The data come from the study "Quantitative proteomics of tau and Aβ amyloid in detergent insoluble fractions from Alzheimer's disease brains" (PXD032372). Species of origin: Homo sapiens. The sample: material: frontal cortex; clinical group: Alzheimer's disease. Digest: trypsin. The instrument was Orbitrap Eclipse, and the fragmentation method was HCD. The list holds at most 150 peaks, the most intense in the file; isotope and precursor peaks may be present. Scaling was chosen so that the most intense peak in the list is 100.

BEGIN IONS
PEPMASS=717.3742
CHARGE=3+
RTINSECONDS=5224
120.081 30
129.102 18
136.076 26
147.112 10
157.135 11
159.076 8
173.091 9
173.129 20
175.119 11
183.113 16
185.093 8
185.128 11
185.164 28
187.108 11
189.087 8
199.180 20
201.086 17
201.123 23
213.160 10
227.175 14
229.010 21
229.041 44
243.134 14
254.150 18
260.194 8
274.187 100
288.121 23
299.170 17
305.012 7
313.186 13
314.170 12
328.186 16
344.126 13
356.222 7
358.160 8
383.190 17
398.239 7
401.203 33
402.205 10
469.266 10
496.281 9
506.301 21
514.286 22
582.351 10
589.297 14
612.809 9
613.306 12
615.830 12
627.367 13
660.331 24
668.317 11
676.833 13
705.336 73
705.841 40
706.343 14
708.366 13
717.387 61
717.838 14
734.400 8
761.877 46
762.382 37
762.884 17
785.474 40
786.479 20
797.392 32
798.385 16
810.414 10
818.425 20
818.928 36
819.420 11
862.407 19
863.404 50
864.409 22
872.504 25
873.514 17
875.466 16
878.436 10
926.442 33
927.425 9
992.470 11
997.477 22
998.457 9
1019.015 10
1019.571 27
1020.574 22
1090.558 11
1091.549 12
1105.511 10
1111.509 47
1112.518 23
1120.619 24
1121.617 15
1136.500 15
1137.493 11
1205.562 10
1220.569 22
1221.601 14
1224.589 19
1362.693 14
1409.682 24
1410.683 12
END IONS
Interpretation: LSAELLLGQLNAEHAEADVR via the M+1 peak [70%]
Neutral mass: 2149.101 Da (M+1 peak)
Peak labels: 175.119 y1, 274.187 y2, 589.297 y5, 660.331 y6, 797.392 y7, 926.442 y8, 997.477 y9, 1111.509 y10, 1224.589 y11, 612.809 y11++, 676.833 y12++, 1409.682 y13, 705.336 y13++, 761.877 y14++, 818.425 y15++, 201.123 b2, 401.203 b4, 514.286 b5, 627.367 b6, 668.317 y12-NH3++, 183.113 b2-H2O, 254.150 b3-H2O, 383.190 b4-H2O, 496.281 b5-H2O, 173.129 a2, 159.076 internal-SA, 173.091 internal-AE-CO, 199.180 internal-LL-CO, 201.086 internal-AE, 227.175 internal-LL, 243.134 internal-EL, 288.121 internal-SAE, 299.170 internal-LGQ, 314.170 internal-AEL, 402.205 b4 iso1, 613.306 y11++ iso1, 705.841 y13++ iso1, 706.343 y13++ iso2, 762.382 y14++ iso1, 762.884 y14++ iso2, 818.928 y15++ iso1, 1112.518 y10 iso1, 1410.683 y13 iso1